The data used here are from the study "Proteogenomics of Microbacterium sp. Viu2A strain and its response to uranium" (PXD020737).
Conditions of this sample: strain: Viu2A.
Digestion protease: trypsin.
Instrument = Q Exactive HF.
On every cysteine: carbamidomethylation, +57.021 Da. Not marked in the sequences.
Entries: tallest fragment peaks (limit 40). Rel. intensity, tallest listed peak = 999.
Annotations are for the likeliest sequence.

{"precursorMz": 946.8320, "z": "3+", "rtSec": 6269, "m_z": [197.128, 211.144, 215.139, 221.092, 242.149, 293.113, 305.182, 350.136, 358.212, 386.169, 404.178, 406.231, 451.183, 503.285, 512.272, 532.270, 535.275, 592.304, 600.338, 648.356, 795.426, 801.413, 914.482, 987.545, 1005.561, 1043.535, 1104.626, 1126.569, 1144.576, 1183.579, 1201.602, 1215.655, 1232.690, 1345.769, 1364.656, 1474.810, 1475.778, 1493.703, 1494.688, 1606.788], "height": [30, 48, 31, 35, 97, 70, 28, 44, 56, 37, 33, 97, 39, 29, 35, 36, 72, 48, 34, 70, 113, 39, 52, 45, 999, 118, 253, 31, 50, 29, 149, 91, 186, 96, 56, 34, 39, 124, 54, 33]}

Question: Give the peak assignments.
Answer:
| m/z | ion |
|---|---|
| 197.13 | internal VP |
| 211.14 | internal PL |
| 215.14 | internal TL |
| 221.09 | internal GY |
| 242.15 | internal IQ |
| 293.11 | internal YE |
| 305.18 | y3 |
| 350.14 | internal GYE |
| 358.21 | internal PLF |
| 386.17 | b5-H2O |
| 404.18 | b5 |
| 406.23 | y4 |
| 451.18 | internal ETGY |
| 503.29 | y9^2+ |
| 512.27 | internal PATLE |
| 532.27 | b6 |
| 535.28 | y5 |
| 592.30 | b13-H2O^2+ |
| 600.34 | internal PLFLE |
| 648.36 | y6 |
| 795.43 | y7 |
| 801.41 | b9 |
| 914.48 | b10 |
| 987.55 | y9-H2O |
| 1005.56 | y9 |
| 1043.54 | b11 |
| 1104.63 | y10 |
| 1126.57 | b12-H2O |
| 1144.58 | b12 |
| 1183.58 | b13-H2O |
| 1201.60 | b13 |
| 1215.66 | y11-NH3 |
| 1232.69 | y11 |
| 1345.77 | y12 |
| 1364.66 | b14 |
| 1474.81 | y13 |
| 1493.70 | b15 |
| 1606.79 | b16 |

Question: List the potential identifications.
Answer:
#1 SSAGTKPATLETGYEIQVPLFLETGTK (high)

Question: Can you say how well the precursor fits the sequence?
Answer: The m/z should be 946.8306 in theory, so the error is +1.5 ppm.